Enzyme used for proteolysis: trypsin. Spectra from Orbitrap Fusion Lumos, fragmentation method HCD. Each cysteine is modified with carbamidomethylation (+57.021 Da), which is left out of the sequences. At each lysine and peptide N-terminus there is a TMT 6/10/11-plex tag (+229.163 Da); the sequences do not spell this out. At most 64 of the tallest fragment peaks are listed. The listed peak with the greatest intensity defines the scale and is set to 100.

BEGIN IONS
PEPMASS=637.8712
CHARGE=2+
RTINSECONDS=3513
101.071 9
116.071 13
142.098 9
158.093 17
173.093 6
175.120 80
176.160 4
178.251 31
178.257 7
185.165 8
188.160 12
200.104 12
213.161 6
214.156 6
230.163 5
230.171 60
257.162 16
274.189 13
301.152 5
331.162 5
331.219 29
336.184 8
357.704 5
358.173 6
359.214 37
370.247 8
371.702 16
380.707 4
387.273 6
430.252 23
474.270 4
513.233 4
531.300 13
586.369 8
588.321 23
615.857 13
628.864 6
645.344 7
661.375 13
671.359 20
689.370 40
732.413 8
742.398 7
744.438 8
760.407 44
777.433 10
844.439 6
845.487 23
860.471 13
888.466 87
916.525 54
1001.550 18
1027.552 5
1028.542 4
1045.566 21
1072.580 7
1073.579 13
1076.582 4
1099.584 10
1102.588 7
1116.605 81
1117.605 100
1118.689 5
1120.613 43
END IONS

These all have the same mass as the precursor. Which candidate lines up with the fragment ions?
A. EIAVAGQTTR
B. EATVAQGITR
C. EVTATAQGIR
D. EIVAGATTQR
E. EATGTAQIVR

Choice E, EATGTAQIVR.

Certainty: 0.99
Identified fragments: 101.071 (immonium Q), 158.093 (y1-17), 173.093 (int. AT), 175.120 (y1), 185.165 (int. IV-28), 200.104 (int. AQ), 213.161 (int. IV), 230.171 (intact tag), 257.162 (y2-17), 274.189 (y2), 301.152 (int. TAQ), 331.162 (int. ATGT), 331.219 (a1), 358.173 (int. GTAQ), 359.214 (b1), 370.247 (y3-17), 387.273 (y3), 430.252 (b2), 531.300 (b3), 586.369 (y5), 588.321 (b4), 628.864 (precursor-18^2), 661.375 (a5), 671.359 (b5-18), 689.370 (b5), 732.413 (a6), 742.398 (b6-18), 744.438 (y7), 760.407 (b6), 845.487 (y8), 860.471 (a7), 888.466 (b7), 916.525 (y9), 1001.550 (b8)